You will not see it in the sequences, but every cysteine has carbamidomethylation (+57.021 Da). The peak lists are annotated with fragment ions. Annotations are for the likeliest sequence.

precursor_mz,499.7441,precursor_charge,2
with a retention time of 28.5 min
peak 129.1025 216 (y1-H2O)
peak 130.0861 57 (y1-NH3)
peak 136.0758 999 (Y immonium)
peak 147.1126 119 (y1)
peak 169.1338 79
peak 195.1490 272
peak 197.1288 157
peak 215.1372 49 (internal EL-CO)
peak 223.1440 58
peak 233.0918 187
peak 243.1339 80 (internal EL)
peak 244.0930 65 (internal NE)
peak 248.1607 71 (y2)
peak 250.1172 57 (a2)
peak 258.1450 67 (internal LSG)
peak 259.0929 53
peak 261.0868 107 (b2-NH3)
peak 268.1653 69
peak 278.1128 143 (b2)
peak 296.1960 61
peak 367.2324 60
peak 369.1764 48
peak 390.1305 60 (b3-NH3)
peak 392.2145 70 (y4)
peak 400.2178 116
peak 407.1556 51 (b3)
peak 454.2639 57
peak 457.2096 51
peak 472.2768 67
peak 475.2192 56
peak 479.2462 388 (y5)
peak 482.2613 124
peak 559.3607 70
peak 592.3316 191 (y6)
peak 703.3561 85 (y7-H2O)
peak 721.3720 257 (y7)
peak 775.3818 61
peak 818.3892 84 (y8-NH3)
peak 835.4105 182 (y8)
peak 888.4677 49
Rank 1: YNELSGSTK, 0.99
Molecular formula: C42H67N11O17; Calculated mass: 997.4716 Da; Precursor error: +2.0 ppm; Cleavages seen: 7 of 8; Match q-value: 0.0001; Order taken from the database: G6-S7

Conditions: Proteins were cut into peptides with trypsin. Instrument: Q Exactive (fragmentation by HCD).